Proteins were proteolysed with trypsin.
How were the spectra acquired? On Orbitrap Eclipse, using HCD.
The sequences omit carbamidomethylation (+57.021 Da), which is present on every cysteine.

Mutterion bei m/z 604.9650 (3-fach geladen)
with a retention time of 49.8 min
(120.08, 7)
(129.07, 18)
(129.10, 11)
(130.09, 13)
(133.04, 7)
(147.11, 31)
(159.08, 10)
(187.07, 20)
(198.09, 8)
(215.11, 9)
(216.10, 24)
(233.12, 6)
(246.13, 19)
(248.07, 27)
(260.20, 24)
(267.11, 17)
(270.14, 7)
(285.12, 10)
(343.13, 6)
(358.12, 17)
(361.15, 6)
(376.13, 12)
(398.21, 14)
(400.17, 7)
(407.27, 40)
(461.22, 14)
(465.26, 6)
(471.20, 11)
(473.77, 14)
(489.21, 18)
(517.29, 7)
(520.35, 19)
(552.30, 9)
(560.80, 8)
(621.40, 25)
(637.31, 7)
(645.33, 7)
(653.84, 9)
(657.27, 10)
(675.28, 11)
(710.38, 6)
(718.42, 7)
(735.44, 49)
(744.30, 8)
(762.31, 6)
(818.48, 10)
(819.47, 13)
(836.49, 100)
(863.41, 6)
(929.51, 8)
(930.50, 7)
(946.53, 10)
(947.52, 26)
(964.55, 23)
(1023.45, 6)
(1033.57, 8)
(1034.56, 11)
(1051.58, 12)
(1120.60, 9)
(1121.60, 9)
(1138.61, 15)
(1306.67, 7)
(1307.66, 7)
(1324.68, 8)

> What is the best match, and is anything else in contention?
1. GASCIGESSQTNTLFIK [high]

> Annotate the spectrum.
836.49 [y7] | 735.44 [y6] | 407.27 [y3] | 147.11 [y1] | 248.07 [internal SC] | 947.52 [y8-NH3] | 621.40 [y5] | 216.10 [b3] | 260.20 [y2] | 964.55 [y8] | 187.07 [internal GE] | 520.35 [y4] | 489.21 [b5] | 129.07 [b2] | 358.12 [b4-H2O] | 1138.61 [y10] | 461.22 [a5] | 473.77 [y8-H2O^2] | 130.09 [y1-NH3] | 819.47 [y7-NH3] | 1051.58 [y9] | 376.13 [b4] | 675.28 [b7] | 1034.56 [y9-NH3] | 129.10 [y1-H2O] | 159.08 [internal AS] | 818.48 [y7-H2O] | 657.27 [b7-H2O] | 946.53 [y8-H2O] | 653.84 [y12-H2O^2] | 1121.60 [y10-H2O iso1] | 1120.60 [y10-H2O] | 1033.57 [y9-H2O] | 560.80 [y10-H2O^2] | 1324.68 [y12] | 744.30 [b8-H2O] | 198.09 [b3-H2O] | 133.04 [imm(C(cam))] | 1307.66 [y12-H2O iso1] | 517.29 [y9-H2O^2] | 1306.67 [y12-H2O] | 718.42 [y6-NH3] | 120.08 [imm(F)] | 762.31 [b8] | 710.38 [y13-H2O^2] | 361.15 [internal SCI]

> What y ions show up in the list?
y1, y2, y3, y4, y5, y6, y7, y8, y9, y10 and y12.

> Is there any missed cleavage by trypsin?
Count: 0.

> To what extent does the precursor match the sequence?
Theoretical m/z = 604.9647, thus error = +0.4 ppm.